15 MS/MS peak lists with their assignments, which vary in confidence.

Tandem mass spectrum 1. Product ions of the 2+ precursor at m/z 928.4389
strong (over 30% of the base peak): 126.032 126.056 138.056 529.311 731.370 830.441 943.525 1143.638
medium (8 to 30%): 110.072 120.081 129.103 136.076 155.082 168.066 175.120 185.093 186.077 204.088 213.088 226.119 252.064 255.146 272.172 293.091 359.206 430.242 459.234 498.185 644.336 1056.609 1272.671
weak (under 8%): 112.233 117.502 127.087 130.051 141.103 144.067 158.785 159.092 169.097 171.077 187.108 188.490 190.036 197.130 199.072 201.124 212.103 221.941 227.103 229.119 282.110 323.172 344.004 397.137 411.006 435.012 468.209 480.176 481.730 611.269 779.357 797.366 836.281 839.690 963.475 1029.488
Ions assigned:
y1 +R 175.120
y2 +P 272.172
y3 +S 359.206
y4 +A 430.242
y5 +V 529.311
y6 +D 644.336
y7 +S 731.370
y8 +V 830.441
y9 +L 943.525
y10 +L 1056.609
y11 +S 1143.638
y12 +E 1272.671
b2 +VS 187.108
y2-17 255.146
b2-18 169.097
int SP 185.093
int SL 201.124
Candidates, best first:
1. VSTS(+79.97)EESLLVSDVASPR - 70%
2. VST(+79.97)SEESLLVSDVASPR - 25%
The peaks do not settle the modification site.

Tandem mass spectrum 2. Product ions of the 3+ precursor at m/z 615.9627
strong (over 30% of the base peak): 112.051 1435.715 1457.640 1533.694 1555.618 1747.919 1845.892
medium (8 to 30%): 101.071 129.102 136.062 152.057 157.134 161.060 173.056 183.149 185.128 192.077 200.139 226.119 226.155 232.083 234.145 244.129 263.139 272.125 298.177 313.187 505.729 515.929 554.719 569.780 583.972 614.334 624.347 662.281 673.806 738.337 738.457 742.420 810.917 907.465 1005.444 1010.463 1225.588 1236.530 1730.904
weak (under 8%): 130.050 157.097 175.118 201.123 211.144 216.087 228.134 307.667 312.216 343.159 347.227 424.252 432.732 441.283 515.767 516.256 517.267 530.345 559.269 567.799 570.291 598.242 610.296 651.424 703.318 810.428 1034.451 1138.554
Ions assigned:
y1 +R 175.118
y5 517.267
y6 +P 614.334
y6(2+) 307.667
y10(2+) 554.719
y11(2+) +S 598.242
y13(2+) +PI 703.318
y14 +Q 1533.694
b2 +KA 200.139
b4 +LQ 441.283
b6 +PI 651.424
b7 +S 738.457
y10-98 1010.463
y10-98(2+) 505.729
y14-98 1435.715
y16-98(2+) 810.428
b4-17 424.252
b11-98(2+) 567.799
parent-17(3+) 610.296
parent 1845.892
int LGG 228.134
int PIS 298.177
int ALQ 313.187
int DLGG 343.159
immonium Q 101.071
Candidates, best first:
1. KALQPISPDDS(+79.97)PDLGGR - 98%

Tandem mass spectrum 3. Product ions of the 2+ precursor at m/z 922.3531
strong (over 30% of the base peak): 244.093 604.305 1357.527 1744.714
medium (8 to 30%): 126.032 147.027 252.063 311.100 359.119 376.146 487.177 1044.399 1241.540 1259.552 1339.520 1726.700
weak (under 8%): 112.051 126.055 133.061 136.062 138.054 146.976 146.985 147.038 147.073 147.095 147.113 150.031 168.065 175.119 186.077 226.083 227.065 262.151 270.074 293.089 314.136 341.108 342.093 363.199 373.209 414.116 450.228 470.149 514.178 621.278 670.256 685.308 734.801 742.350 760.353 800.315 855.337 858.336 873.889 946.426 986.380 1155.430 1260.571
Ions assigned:
y1 +R 175.119
y2 +S 262.151
y3 +T 363.199
y4 +S 450.228
y6 +PG 604.305
y8 +SS(+79.97) 858.336
y10 +GE 1044.399
y13 +PSE 1357.527
b2 +DQ 244.093
b3 +D 359.119
b4 +Q 487.177
y8-98 760.353
y10-98 946.426
y11-18 1155.430
y13-98 1259.552
y13-18 1339.520
y13-18(2+) 670.256
b2-18 226.083
b2-17 227.065
b3-18 341.108
b3-17 342.093
b4-17 470.149
int PSE 314.136
y13-98 iso1 1260.571
Candidates, best first:
1. DQDQPSEGESS(+79.97)PGSTSR - 85%
2. DQDQPSEGES(+79.97)SPGSTSR - 15%
The peaks do not settle the modification site.

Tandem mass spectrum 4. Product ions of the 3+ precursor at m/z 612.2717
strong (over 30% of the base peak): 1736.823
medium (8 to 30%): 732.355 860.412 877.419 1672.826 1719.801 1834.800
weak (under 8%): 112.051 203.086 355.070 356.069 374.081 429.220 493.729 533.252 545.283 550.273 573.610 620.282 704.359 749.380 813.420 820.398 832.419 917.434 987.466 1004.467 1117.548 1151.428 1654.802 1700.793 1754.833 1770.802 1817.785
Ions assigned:
y5 533.252
y6 +S 620.282
y8 +SI 820.398
y9 +G 877.419
b4 429.220
y9-64 813.420
y10-18 987.466
b7-98 732.355
b8-98 860.412
b9-98 917.434
b10-98 1004.467
b11-98 1117.548
parent 1834.800
Candidates, best first:
1. GSRQPS(+79.97)HQGSISGM(+15.99)GPR - 85%
2. anything else - 15%

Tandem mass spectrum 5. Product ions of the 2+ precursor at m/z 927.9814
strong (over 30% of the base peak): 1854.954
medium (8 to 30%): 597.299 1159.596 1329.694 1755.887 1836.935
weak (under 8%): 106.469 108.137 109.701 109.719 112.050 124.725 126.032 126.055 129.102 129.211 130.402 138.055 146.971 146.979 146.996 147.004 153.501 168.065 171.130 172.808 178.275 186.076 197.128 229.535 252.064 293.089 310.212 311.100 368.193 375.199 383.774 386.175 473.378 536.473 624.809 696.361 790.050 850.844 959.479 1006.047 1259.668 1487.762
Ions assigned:
y3 +NNK 375.199
y8 959.479
y10 +SL 1159.596
y12 +AV 1329.694
y14 +SA 1487.762
y17 +PGN 1755.887
b2 +VP 197.128
b4 +GN 368.193
b7 +SAA 597.299
b8 +V 696.361
y1-18 129.102
parent 1854.954
Candidates, best first:
1. VPGNSAAVSLLQDEVNNK - 90%

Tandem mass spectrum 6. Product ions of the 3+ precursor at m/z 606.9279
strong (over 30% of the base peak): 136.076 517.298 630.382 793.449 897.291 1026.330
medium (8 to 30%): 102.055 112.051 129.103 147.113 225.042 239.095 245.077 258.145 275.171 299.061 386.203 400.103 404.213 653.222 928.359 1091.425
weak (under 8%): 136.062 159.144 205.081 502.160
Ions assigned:
y1 +K 147.113
y2 +Q 275.171
y3 +E 404.213
y4 +I 517.298
y5 +L 630.382
y6 +Y 793.449
b6 653.222
b8 +ED 897.291
b9 +E 1026.330
y1-18 129.103
y2-17 258.145
y3-18 386.203
b9-98 928.359
b10-98 1091.425
int ED 245.077
immonium E 102.055
immonium Y 136.076
Candidates, best first:
1. T(+79.97)PSTGEEDEYLIEQK - 60%
2. TPS(+79.97)TGEEDEYLIEQK - 30%
3. TPST(+79.97)GEEDEYLIEQK - 10%
The peaks do not settle the modification site.

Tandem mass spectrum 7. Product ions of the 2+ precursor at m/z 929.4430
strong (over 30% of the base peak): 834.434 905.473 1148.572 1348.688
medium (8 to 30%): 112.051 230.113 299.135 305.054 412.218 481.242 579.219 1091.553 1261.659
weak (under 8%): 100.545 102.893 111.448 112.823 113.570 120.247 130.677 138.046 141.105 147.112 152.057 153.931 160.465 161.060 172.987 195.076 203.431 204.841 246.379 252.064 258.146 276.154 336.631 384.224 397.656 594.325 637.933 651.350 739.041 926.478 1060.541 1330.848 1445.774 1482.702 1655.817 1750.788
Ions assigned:
y1 +K 147.112
y2 +E 276.154
y7 834.434
y8 +A 905.473
y9 +W 1091.553
y10 +G 1148.572
y11 +I 1261.659
y12 +S 1348.688
b2 +TQ 230.113
y2-18 258.146
b3-98 299.135
b4-98 412.218
b5-18 579.219
b9-98 926.478
Candidates, best first:
1. TQS(+79.97)LSIGWAPSNFLEK - 98%

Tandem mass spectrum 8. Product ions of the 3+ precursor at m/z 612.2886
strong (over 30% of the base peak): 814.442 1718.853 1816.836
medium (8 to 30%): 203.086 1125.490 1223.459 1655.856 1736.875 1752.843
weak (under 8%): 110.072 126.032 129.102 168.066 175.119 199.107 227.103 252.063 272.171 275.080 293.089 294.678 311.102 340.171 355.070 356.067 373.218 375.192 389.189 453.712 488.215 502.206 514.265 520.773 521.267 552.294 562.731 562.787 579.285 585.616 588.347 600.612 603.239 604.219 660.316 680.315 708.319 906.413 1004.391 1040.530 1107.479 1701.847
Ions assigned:
y1 +R 175.119
y3 +PT 373.218
y5 +SK 588.347
y5(2+) 294.678
y7 +PE 814.442
y9 +PE 1040.530
y9(2+) 520.773
b8-17 1004.391
b8-18(2+) 502.206
y9(2+) iso1 521.267
Candidates, best first:
1. QPM(+15.99)RVS(+79.97)PEPESKPTR - 90%

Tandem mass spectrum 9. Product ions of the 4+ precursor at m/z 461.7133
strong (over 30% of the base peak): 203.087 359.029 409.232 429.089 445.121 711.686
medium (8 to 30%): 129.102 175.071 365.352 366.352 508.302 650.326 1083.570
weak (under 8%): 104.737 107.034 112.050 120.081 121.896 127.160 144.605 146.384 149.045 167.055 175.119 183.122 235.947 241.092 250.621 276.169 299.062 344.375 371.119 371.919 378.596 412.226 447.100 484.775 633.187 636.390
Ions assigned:
y1 +R 175.119
y3 +PH 409.232
y4 +V 508.302
y5 +K 636.390
y8(2+) +NAF 484.775
y9 +D 1083.570
y11(2+) +SE 650.326
a2 175.071
immonium F 120.081
Candidates, best first:
1. DSNNNSEDNAFKVPHR - 90%

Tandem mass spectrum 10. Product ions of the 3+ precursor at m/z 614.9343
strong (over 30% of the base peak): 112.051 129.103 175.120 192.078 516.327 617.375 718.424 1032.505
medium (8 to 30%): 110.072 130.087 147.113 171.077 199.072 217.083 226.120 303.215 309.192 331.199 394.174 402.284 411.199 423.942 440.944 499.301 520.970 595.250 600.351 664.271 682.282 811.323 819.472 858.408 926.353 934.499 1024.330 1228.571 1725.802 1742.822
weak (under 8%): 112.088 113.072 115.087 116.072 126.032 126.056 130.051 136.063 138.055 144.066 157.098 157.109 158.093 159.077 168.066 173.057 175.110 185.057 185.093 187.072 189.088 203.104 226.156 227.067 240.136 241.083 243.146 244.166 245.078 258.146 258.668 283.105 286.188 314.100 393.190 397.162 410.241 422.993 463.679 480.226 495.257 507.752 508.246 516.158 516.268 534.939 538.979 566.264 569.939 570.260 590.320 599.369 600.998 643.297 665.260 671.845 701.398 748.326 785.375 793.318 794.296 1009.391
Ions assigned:
y1 +R 175.120
y2 +K 303.215
y3 +V 402.284
y4 +N 516.327
y4(2+) 258.668
y5 +T 617.375
y5(2+) 309.192
y6 +T 718.424
y7 +T 819.472
y7(2+) 410.241
y8 +D 934.499
b3 +(-17.03)-QGN 283.105
b4 +K 411.199
b9 1024.330
y1-18 157.109
y1-17 158.093
y2-17 286.188
y4-17 499.301
y5-18 599.369
y5-17 600.351
y6-17 701.398
b4-18 393.190
b4-17 394.174
b5-98 480.226
b6-98 595.250
b7-98 682.282
b8-98 811.323
b9-98 926.353
b9-98(2+) 463.679
int TT-28 175.110
int TT-18 185.093
int SE-28 189.088
int SE-18 199.072
int TT 203.104
int SE 217.083
int ED-18 227.067
int NK 243.146
int ED 245.078
immonium R-17 112.088
Candidates, best first:
1. (-17.03)-QGNKS(+79.97)DSEDTTTNVKR - 90%
2. (-17.03)-QGNKSDS(+79.97)EDTTTNVKR - 10%
The peaks do not settle the modification site.

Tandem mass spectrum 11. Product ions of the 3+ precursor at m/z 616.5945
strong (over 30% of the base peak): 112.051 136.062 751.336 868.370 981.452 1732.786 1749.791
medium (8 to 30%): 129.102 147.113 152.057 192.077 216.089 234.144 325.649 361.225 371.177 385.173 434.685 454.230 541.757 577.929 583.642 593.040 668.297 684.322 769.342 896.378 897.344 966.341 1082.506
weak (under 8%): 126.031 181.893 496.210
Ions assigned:
y1 +K 147.113
y2 +S 234.144
y4 +GY 454.230
y6 +TE 684.322
y8 +S(+79.97)D 966.341
b4 496.210
b6 +TA 668.297
b7 +T 769.342
b7(2+) 385.173
y1-18 129.102
y8-98 868.370
y8-98(2+) 434.685
y9-98 981.452
y10-98 1082.506
y10-98(2+) 541.757
b6-18(2+) 325.649
b7-18 751.336
Candidates, best first:
1. HKDDTATLS(+79.97)DTEGYSK - 95%

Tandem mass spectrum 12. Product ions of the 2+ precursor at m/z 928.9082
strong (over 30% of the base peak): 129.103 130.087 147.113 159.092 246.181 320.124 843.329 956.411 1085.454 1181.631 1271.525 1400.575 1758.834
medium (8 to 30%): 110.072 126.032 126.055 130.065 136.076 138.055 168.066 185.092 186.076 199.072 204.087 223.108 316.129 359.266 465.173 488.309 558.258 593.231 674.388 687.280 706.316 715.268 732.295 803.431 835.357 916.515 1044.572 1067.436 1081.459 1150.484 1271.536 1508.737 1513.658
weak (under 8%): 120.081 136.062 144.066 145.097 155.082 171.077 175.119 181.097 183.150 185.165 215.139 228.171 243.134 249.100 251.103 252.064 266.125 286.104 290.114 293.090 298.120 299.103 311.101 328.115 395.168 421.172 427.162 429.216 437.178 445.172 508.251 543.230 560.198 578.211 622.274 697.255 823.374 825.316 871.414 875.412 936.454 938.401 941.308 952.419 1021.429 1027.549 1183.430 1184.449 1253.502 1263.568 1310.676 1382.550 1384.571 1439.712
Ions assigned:
y1 +K 147.113
y2 +V 246.181
y3 +I 359.266
y4 +E 488.309
y5 +W 674.388
y6 +E 803.431
y7 +I 916.515
y8 +Q 1044.572
y9 +H 1181.631
y10 +E 1310.676
y11 +E 1439.712
b7 941.308
b9 +IE 1183.430
y1-18 129.103
y1-17 130.087
y2-18 228.171
y8-17 1027.549
y12-18 1508.737
b3-98 320.124
b5-98 578.211
b6-98 715.268
b7-98 843.329
b8-98 956.411
b9-98 1085.454
b9-98(2+) 543.230
b10-98 1271.536
b11-98 1400.575
b12-98 1513.658
int IE-28 215.139
int YS-28 223.108
int IE 243.134
int YS 251.103
int HQ 266.125
int EW-18 298.120
int EW 316.129
int EHQ 395.168
int EWE-18 427.162
int IEW 429.216
int EWE 445.172
int EHQI 508.251
int IEWE 558.258
immonium H 110.072
immonium Y 136.076
immonium W 159.092
b9 iso1 1184.449
Candidates, best first:
1. S(+79.97)YSEEHQIEWEIVK - 50%
2. SYS(+79.97)EEHQIEWEIVK - 50%
The peaks do not settle the modification site.

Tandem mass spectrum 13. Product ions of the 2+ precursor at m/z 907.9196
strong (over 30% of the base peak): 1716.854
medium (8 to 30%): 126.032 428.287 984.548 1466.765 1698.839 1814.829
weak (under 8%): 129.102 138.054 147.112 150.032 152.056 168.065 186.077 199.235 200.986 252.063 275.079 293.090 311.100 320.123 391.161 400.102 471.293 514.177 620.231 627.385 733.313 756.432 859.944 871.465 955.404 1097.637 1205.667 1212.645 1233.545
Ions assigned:
y1 +K 147.112
y4 +PQV 471.293
y5 +R 627.385
y6 +E 756.432
y7 +D 871.465
y8 +L 984.548
y9 +I 1097.637
y10 +D 1212.645
y1-18 129.102
y13-98 1466.765
b3-98 320.123
b4-98 391.161
b6-98 620.231
b7-98 733.313
parent 1814.829
Candidates, best first:
1. SYS(+79.97)ANDILDERPQVK - 65%
2. S(+79.97)YSANDILDERPQVK - 30%
The peaks do not settle the modification site.

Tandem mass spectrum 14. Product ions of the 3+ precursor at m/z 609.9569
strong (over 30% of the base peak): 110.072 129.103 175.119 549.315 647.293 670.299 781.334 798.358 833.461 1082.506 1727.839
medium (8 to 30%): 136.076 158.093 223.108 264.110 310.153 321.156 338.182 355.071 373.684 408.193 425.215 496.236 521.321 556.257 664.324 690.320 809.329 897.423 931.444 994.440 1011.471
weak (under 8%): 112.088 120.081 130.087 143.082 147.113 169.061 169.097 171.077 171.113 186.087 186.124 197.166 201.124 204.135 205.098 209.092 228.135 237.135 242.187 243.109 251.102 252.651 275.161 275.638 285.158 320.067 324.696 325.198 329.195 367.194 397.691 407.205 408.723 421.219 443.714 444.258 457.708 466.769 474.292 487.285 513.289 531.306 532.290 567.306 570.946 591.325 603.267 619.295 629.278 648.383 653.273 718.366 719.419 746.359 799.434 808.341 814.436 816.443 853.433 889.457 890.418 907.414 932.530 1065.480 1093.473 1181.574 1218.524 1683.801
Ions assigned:
y1 +R 175.119
y2 +Y 338.182
y3 +S 425.215
y4 +M 556.257
y5 +N 670.299
y6 +Q 798.358
y7 +V 897.423
y8 +N 1011.471
y9 +A 1082.506
y10 +V 1181.574
b2 +KI 242.187
b3(2+) +S(+79.97) 205.098
b5 +TH 647.293
b6 +V 746.359
b6(2+) 373.684
b8 +AN 931.444
y1-17 158.093
y2-17 321.156
y3-18 407.205
y3-17 408.193
y5-17 653.273
y6-17 781.334
y8-17 994.440
y9-17 1065.480
b5-98 549.315
b5-18 629.278
b5-98(2+) 275.161
b6-98 648.383
b6-98(2+) 324.696
b7-98 719.419
b8-98 833.461
b8-17(2+) 457.708
b9-98 932.530
b9-98(2+) 466.769
a5 619.295
a6 718.366
int VA 171.113
int AN 186.087
int SY-28 223.108
int VQ 228.135
int HV 237.135
int QN 243.109
int SY 251.102
int VAN 285.158
immonium H 110.072
immonium R-17 112.088
immonium Y 136.076
Candidates, best first:
1. KIS(+79.97)THVANVQNMSYR - 90%
2. KIST(+79.97)HVANVQNMSYR - 10%
The peaks do not settle the modification site.

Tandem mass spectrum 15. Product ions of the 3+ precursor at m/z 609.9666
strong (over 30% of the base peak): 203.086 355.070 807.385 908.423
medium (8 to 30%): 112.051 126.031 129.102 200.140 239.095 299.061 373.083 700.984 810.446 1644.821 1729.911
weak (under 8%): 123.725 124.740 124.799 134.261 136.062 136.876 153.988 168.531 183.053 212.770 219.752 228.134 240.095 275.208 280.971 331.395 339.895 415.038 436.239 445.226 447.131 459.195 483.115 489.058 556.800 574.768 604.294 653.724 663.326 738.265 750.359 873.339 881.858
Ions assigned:
y2 +KK 275.208
y6 663.326
y7 +S 750.359
y8 +G 807.385
b9 908.423
y1-18 129.102
b9-98 810.446
b12-17(2+) 574.768
parent-17(3+) 604.294
Candidates, best first:
1. KLSAGS(+79.97)IGNIGSEGSDKK - 50%
2. KLS(+79.97)AGSIGNIGSEGSDKK - 35%
The peaks do not settle the modification site.

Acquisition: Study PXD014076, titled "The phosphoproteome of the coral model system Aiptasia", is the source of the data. Organism of origin: Exaiptasia diaphana. Sample details: material: whole anemones; extract: TiO2 phosphopeptide enrichment after high pH fractionation. Digested with trypsin. Fragment peaks have been charge-reduced to 1+ wherever their charge could be determined.